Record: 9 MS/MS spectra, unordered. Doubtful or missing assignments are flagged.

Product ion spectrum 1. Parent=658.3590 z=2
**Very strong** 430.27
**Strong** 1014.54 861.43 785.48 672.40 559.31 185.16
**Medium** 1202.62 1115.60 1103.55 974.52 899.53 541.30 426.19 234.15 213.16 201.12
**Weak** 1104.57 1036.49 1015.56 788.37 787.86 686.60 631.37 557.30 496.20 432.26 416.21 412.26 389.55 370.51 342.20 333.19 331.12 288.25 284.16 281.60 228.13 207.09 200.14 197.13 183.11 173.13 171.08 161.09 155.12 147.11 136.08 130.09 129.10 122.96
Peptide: LSTN[+0.9840]NLIEPVSK (probable)
Precursor error: +0.3 ppm
Bonds covered: 10 of 11
Fragment ions: {"y4": 430.27, "y5": 559.31, "y9": 1014.54, "y6": 672.40, "y7": 785.48, "y2": 234.15, "y5-18": 541.30, "y11": 1202.62, "b2": 201.12, "y10": 1115.60, "y8": 899.53, "y1": 147.11, "y1-18": 129.10, "internal-TN[+0.9840]N": 331.12, "a2": 173.13, "b3-18": 284.16, "internal-NL": 228.13, "internal-NL-28": 200.14, "b2-18": 183.11, "internal-PV": 197.13, "y4-18": 412.26, "y1-17": 130.09}

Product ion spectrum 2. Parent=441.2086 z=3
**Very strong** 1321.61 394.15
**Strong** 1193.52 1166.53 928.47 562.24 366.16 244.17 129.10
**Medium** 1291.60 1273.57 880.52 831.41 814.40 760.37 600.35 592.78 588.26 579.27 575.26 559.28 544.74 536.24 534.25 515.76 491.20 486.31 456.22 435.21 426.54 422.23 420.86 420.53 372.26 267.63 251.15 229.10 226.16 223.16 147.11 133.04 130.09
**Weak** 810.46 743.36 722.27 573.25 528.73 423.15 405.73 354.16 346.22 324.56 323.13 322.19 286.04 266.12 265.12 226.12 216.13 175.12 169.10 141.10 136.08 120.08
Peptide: C[+39.9949]IHPAC[+57.0215]NNKPK (likely)
Fragment ions: {"b3": 394.15, "p": 1321.61, "y2": 244.17, "y8": 928.47, "b5": 562.24, "y1-18": 129.10, "a3": 366.16, "internal-IH": 251.15, "internal-IH-28": 223.16, "p-18^3": 435.21, "y1": 147.11, "C(cam) immonium": 133.04, "a2": 229.10, "y6": 760.37, "a5": 534.25, "y1-17": 130.09, "y3": 372.26, "y4": 486.31, "y7-17": 814.40, "b4": 491.20, "y2-18": 226.16, "y7": 831.41, "y5": 600.35, "b10^2": 588.26, "y8-17^2": 456.22, "b6": 722.27, "internal-PA-28": 141.10, "internal-PA": 169.10, "y6-17": 743.36}

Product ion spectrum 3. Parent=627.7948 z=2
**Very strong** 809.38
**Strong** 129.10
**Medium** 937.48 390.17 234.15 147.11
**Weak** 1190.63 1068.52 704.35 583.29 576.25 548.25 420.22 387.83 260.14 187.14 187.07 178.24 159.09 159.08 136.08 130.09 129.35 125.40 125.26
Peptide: DAMKPEYWSK (confident)
Precursor error: -0.0 ppm
Bonds covered: 7 of 9
Fragment ions: {"y6": 809.38, "y1-18": 129.10, "internal-PEY": 390.17, "y2": 234.15, "y7": 937.48, "y1": 147.11, "W immonium": 159.09, "a2": 159.08, "y3": 420.22, "b2": 187.07, "internal-MK": 260.14, "internal-PEYW": 576.25, "Y immonium": 136.08, "y8": 1068.52, "y4": 583.29, "y1-17": 130.09}

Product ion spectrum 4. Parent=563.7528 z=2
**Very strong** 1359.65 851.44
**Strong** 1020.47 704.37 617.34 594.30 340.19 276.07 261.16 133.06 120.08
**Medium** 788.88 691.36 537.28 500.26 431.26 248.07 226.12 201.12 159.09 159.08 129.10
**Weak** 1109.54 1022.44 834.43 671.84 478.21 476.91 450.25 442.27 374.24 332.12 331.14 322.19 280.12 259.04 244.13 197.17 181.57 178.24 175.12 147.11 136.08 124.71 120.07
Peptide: DC[+57.0215]FSWGINK (confident)
Precursor error: -0.3 ppm
Bonds covered: 7 of 8
Fragment ions: {"y7": 851.44, "y6": 704.37, "b2": 276.07, "y2": 261.16, "F immonium": 120.08, "y5": 617.34, "y4": 431.26, "y1-18": 129.10, "a2": 248.07, "W immonium": 159.09, "internal-SWG": 331.14, "internal-FSWG": 478.21, "y3": 374.24, "y1": 147.11}

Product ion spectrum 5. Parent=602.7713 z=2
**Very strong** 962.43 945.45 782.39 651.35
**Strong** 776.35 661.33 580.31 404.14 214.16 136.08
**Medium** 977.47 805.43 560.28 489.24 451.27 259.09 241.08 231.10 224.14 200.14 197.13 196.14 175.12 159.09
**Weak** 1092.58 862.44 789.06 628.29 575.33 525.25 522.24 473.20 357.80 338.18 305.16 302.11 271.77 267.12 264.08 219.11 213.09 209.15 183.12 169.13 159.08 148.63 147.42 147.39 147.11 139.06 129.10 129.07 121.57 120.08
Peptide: EEYMAELYR via the M+1 peak (confident)
Bonds covered: 7 of 8
Fragment ions: {"y5": 651.35, "y6": 782.39, "y7": 945.45, "Y immonium": 136.08, "y4": 580.31, "b3-18": 404.14, "b2": 259.09, "a2": 231.10, "y1": 175.12, "y3": 451.27, "b2-18": 241.08, "y2": 338.18}

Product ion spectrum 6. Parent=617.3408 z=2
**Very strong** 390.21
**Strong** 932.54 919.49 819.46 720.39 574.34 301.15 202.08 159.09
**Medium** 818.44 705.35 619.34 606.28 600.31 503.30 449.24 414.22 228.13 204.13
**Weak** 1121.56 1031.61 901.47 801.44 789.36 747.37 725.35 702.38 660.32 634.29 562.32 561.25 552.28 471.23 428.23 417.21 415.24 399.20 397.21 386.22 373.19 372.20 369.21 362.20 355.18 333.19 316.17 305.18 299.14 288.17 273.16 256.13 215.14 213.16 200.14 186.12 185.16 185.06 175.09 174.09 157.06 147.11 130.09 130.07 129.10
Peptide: SNVLVTGLSGTGK via the M+1 peak (probable)
Bonds covered: 11 of 12
Fragment ions: {"b2": 202.08, "y9": 819.46, "y8": 720.39, "y10": 932.54, "b3": 301.15, "y2": 204.13, "y7": 619.34, "y5": 449.24, "y11": 1031.61, "y4": 362.20, "y1": 147.11, "y8-18": 702.38, "y1-18": 129.10, "b2-17": 185.06, "y2-18": 186.12, "internal-VL": 213.16, "y9-18": 801.44, "a3": 273.16, "internal-VL-28": 185.16, "y1-17": 130.09, "b4-17": 397.21, "y3": 305.18, "y6": 562.32, "a2": 174.09}

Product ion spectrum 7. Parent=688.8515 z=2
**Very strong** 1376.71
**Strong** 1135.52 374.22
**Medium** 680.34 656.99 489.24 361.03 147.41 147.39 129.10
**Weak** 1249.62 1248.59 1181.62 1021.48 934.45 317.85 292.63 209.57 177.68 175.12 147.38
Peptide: KINSSNMLN[+0.9840]QAR (confident)
Precursor error: +0.5 ppm
Bonds covered: 7 of 11
Fragment ions: {"y10": 1135.52, "y3": 374.22, "p-17^2": 680.34, "y4": 489.24, "y9": 1021.48, "y11": 1248.59, "y8": 934.45, "y1": 175.12}

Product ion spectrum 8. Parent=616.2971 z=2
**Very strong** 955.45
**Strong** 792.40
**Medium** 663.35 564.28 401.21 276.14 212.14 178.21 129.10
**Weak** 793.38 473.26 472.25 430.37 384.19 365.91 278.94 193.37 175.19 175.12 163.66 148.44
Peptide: M[+15.9949]KYEVYPER via the M+1 peak (confident)
Bonds covered: 5 of 8
Fragment ions: {"y7": 955.45, "y4": 564.28, "y5": 663.35, "b2": 276.14, "y3": 401.21, "b2-64": 212.14, "y3-17": 384.19, "y1": 175.12}

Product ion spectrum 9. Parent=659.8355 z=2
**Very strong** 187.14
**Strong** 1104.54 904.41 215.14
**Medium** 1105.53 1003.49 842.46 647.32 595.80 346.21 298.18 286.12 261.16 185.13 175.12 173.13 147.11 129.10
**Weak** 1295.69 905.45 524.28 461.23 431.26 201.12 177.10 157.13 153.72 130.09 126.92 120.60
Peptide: TLTVEQWN[+0.9840]AQK (probable)
Precursor error: -0.0 ppm
Bonds covered: 7 of 10
Fragment ions: {"a2": 187.14, "y9": 1104.54, "y7": 904.41, "b2": 215.14, "y1-18": 129.10, "y8": 1003.49, "y5": 647.32, "y1": 147.11, "internal-TV-28": 173.13, "b3-18": 298.18, "y3": 346.21, "y4": 461.23, "internal-TV": 201.12, "y1-17": 130.09}

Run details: Species listed for the study: Spodoptera frugiperda and Trichoplusia ni. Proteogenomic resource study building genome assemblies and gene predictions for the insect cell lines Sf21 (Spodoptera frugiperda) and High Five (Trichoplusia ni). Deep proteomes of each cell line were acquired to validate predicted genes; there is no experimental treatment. Digestion protease: trypsin. Fragment m/z values are singly charged equivalents where a charge could be assigned, and as recorded otherwise.